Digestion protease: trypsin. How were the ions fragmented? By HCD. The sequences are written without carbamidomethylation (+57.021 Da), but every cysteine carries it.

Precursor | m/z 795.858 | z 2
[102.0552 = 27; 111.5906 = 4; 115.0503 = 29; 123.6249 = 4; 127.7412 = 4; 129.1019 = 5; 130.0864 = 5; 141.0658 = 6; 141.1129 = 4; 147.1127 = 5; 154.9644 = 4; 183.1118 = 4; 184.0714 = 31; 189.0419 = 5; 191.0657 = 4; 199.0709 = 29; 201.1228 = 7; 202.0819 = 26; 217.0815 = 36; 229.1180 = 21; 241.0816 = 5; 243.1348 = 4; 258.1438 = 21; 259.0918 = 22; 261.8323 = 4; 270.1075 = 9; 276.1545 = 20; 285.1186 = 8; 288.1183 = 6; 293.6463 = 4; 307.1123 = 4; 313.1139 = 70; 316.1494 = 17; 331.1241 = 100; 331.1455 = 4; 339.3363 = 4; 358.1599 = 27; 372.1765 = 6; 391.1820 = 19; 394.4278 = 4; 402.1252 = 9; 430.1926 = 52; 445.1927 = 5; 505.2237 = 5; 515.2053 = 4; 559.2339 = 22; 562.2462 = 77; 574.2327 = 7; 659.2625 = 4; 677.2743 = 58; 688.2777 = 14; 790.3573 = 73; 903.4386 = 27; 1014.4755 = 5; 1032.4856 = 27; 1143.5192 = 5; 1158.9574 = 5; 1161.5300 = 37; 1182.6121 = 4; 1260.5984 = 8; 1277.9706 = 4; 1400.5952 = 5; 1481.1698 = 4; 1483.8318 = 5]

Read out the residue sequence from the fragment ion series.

The precursor sits at m/z 795.858 with charge 2+, so the neutral mass is 1589.701 Da.

y series, C-terminal end first, starting from the mass of water plus a proton (19.018):
y1 147.1127: +128.0949 = K
y2 276.1545: +129.0418 = E
y3 391.1820: +115.0275 = D
y4 505.2237: +114.0417 = N
y5 562.2462: +57.0225 = G
y6 677.2743: +115.0281 = D
y7 790.3573: +113.0830 = L/I
y8 903.4386: +113.0813 = L/I
y9 1032.4856: +129.0470 = E
y10 1161.5300: +129.0444 = E
y11 1260.5984: +99.0684 = V
What remains between the final y ion and the whole peptide (MH+)? 330.11 = a stretch of undetermined residues

b ladder from the N-terminus, baseline proton = 1.007:
b 115.0503: +114.0430 = possibly N, or G + G
b 202.0819: +87.0316 = S
b 331.1241: +129.0422 = E
b 430.1926: +99.0685 = V
b 559.2339: +129.0413 = E
b 688.2777: +129.0438 = E

Result: (114.0430 Da)SEVEELLDGNDEK, incomplete where a mass is shown. L stands for leucine or isoleucine, which have the same mass.

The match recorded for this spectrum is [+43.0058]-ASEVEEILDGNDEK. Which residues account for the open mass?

[+43.0058]-A accounts for the 114.0430 gap (calc. 114.043).
Total: 1589.706 Da calculated, 1589.701 Da from the precursor.

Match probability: 0.99
Fragment assignments: {"imm E": 102.0552, "b(1)": 115.0503, "y(1)-18": 129.1019, "y(1)-17": 130.0864, "y(1)": 147.1127, "b(2)-18": 184.0714, "internal SE-18": 199.0709, "internal EV-28": 201.1228, "b(2)": 202.0819, "internal SE": 217.0815, "internal EV": 229.1180, "internal EE-18": 241.0816, "internal EI": 243.1348, "y(2)-18": 258.1438, "internal EE": 259.0918, "y(2)": 276.1545, "b(3)-18": 313.1139, "internal SEV": 316.1494, "b(3)": 331.1241, "internal EVE": 358.1599, "internal EEI": 372.1765, "y(3)": 391.1820, "internal DGND": 402.1252, "b(4)": 430.1926, "internal SEVE": 445.1927, "y(4)": 505.2237, "b(5)": 559.2339, "y(5)": 562.2462, "y(6)-18": 659.2625, "y(6)": 677.2743, "b(6)": 688.2777, "y(7)": 790.3573, "y(8)": 903.4386, "y(9)-18": 1014.4755, "y(9)": 1032.4856, "y(10)-18": 1143.5192, "y(10)": 1161.5300, "y(11)": 1260.5984}